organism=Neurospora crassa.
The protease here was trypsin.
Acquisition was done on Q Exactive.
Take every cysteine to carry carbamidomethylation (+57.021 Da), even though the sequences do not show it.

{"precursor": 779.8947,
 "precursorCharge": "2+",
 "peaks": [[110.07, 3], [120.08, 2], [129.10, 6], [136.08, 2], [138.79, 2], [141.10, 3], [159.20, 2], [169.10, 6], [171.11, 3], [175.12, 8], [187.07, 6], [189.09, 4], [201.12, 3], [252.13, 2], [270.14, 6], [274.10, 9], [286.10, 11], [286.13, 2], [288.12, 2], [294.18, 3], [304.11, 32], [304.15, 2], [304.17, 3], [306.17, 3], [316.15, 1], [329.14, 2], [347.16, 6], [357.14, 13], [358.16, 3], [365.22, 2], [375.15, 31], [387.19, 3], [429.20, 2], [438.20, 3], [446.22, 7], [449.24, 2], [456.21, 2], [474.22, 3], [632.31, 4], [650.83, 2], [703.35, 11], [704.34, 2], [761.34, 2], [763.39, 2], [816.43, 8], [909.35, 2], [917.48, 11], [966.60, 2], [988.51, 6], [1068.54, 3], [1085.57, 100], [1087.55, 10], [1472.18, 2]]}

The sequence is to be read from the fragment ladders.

Precursor neutral mass is 1557.775 Da (m/z 779.8947, charge state 2+).

For the y series, read from the C-terminus and start from water plus a proton (19.018):
y1 175.12: +156.10 = R
y ion 632.31: +457.19 = a gap, left open
y ion 703.35: +71.04 = A
y ion 816.43: +113.08 = L/I
y ion 917.48: +101.05 = T
y ion 988.51: +71.03 = A
y ion 1085.57: +97.06 = P
The last y ion falls 473.21 short of MH+, which corresponds to a gap, left open

Series: b; read from: N-terminus; start: a proton (1.007):
b2 189.09: +188.08 = a gap (could be S + T, in either order)
b3 304.11: +115.02 = D
b4 375.15: +71.04 = A
b5 474.22: +99.07 = V

Sequence with mass gaps: {188.08}DAVPATLA{457.19}R. L stands for leucine or isoleucine, which have the same mass.

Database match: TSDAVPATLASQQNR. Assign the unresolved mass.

Gap 188.08 -> TS (188.080)
Gap 457.19 -> SQQN (457.192)
The whole peptide comes to 1557.775 Da, against 1557.775 measured.

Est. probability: 0.99
Labelled peaks:
y10 1085.57
b3 304.11
b4 375.15
b4-18 357.14
b3-18 286.10
y8 917.48
y6 703.35
internal-SDA 274.10
y7 816.43
y1 175.12
a5 446.22
internal-PAT 270.14
a4 347.16
y9 988.51
internal-PA 169.10
internal-DA 187.07
y5 632.31
b2 189.09
y10-17 1068.54
b5 474.22
internal-AV 171.11
internal-PA-28 141.10
b5-18 456.21
internal-PAT-18 252.13